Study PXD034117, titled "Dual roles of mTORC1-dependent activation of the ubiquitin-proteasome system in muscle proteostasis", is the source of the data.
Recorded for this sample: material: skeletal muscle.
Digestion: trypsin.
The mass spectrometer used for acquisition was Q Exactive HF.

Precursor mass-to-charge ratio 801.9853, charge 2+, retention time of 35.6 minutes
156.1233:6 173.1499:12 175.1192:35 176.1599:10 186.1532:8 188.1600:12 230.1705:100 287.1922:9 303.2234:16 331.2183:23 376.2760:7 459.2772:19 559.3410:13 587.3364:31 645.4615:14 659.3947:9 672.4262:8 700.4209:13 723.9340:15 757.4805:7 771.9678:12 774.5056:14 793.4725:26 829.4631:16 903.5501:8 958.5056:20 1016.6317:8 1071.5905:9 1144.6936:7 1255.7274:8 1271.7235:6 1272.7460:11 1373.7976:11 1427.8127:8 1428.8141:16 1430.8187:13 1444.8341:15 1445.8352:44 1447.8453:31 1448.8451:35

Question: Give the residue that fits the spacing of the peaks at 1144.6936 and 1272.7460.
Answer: Subtraction gives 128.0524, which matches the residue mass of glutamine (Q) (128.0586).

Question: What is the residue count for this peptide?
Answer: 10 residues in total.

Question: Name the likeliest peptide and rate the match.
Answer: (tmt)-TQEEVAALK(tmt)R (98%)

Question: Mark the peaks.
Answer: y1 (175.1192), intact tag (230.1705), a1 (303.2234), b1 (331.2183), b2 (459.2772), y3 (645.4615), prec-NH3^2 (793.4725), b7 (958.5056), b8 (1071.5905), y8 (1144.6936), y9-NH3 (1255.7274), y9 (1272.7460)

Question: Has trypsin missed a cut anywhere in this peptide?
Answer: 1, C-terminal to K9.

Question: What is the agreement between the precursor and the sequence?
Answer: That is an error of +3.4 ppm, since the calculated m/z is 801.9826.

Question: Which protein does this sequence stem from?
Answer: ELKS/Rab6-interacting/CAST family member 1 (Erc1, Q99MI1), residues 958 to 967.